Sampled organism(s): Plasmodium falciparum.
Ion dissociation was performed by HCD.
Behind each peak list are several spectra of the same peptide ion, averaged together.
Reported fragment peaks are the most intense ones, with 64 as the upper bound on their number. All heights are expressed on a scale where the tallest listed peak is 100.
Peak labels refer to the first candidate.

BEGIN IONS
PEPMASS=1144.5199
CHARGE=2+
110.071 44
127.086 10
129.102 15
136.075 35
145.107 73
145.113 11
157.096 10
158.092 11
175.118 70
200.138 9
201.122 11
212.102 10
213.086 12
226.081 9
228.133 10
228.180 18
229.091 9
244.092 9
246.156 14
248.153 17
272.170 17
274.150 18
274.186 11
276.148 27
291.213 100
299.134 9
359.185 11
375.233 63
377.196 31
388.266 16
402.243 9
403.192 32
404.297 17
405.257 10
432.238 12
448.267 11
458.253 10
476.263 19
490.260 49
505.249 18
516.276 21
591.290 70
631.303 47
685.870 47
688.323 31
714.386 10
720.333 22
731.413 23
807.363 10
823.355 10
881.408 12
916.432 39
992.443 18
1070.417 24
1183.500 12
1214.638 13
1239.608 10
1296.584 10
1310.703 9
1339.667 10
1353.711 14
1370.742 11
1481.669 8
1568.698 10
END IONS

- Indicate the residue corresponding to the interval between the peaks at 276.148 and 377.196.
  Between the peaks lies a gap of 101.048, matching threonine (T), for which the residue mass is 101.048.

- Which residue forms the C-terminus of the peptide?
  Arginine, R.

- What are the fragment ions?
  145.107: whole tag, 158.092: y1-NH3, 175.118: y1, 248.153: a1, 274.186: y2, 276.148: b1, 359.185: b2-H2O, 375.233: y3, 377.196: b2, 448.267: a3, 458.253: b3-H2O, 476.263: b3, 490.260: y4, 591.290: b4, 720.333: b5, 807.363: b6, 823.355: y7, 992.443: b8, 1070.417: y9, 1183.500: y10, 1296.584: y11, 1481.669: y13, 1568.698: y14

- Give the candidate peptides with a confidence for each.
  (itraq4)-MTVDESGQLISC(cam)SMDDTVR (0.99)

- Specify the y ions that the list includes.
  y1, y2, y3, y4, y7, y9, y10, y11, y13 and y14.